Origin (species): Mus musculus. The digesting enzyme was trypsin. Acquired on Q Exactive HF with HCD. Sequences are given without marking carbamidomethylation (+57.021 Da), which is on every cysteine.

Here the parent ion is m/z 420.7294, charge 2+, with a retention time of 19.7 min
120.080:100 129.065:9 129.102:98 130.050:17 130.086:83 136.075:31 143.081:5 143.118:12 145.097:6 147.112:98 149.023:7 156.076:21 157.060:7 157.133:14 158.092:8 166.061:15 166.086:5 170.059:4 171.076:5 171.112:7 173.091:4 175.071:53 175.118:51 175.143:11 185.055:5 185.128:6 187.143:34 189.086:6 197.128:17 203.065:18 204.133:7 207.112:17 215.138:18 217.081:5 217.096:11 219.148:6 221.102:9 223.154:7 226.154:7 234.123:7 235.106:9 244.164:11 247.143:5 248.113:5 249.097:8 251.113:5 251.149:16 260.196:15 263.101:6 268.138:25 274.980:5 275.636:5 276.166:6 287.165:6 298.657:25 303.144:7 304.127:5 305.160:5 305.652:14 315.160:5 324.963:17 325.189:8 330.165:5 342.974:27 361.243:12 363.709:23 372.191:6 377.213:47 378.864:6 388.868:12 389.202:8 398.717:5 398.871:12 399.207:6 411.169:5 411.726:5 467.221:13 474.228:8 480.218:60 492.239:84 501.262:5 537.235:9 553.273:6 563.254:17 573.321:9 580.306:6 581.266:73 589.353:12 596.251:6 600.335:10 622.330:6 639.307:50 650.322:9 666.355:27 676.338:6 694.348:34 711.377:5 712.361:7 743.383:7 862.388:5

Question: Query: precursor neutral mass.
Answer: 839.444 Da, from (m/z − 1.00728) × 2.

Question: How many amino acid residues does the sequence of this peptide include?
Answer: Length: 7 residues.

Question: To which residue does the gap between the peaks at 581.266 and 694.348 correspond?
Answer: The peaks are 113.082 apart, matching leucine or isoleucine (L/I) with residue mass 113.084.

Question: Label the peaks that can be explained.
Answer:
- y1, 147.112
- y2, 260.196
- y3, 361.243
- y5, 573.321
- y5^2, 287.165
- b2, 268.138
- b4, 480.218
- b5, 581.266
- b6, 694.348
- y1-18, 129.102
- y1-17, 130.086
- b2-17, 251.113
- b5-18, 563.254
- b6-18, 676.338
- a5, 553.273
- a6, 666.355
- prec-18^2, 411.726
- DTL internal, 330.165

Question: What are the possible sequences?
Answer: (-17.03)-QRPDTLK
Match probability: 90%

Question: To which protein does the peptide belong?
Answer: Nebulin (Neb, A0A571BF58), residues 3659 to 3665.

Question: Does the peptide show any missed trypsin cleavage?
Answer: No.